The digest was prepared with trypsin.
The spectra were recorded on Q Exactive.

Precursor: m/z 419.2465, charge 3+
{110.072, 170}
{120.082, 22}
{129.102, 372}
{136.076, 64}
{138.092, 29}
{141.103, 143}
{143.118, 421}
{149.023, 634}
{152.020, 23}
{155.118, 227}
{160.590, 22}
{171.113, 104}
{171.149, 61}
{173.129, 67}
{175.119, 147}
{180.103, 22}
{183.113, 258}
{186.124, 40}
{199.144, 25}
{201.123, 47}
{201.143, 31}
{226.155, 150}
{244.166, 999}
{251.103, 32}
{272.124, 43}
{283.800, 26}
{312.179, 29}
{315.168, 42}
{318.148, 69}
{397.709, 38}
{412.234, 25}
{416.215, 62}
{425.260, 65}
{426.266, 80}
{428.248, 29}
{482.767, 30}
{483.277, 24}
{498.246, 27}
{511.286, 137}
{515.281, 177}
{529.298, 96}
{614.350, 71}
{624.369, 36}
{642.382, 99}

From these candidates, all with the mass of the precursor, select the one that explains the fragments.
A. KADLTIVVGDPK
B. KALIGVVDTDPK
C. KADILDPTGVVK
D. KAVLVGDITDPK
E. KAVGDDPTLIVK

A fits best. The number of matched b and y ions is 9 for A, 2 for B, 3 for C, 2 for D and 0 for E.

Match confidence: confident, 99%
Annotation:
129.102,y1-H2O
180.103,y3 2+
183.113,b2-NH3
226.155,y2-H2O
244.166,y2
272.124,int(VGD)
315.168,b3
416.215,y4
428.248,b4
511.286,b5-H2O
515.281,y5
529.298,b5
614.350,y6
624.369,b6-H2O
642.382,b6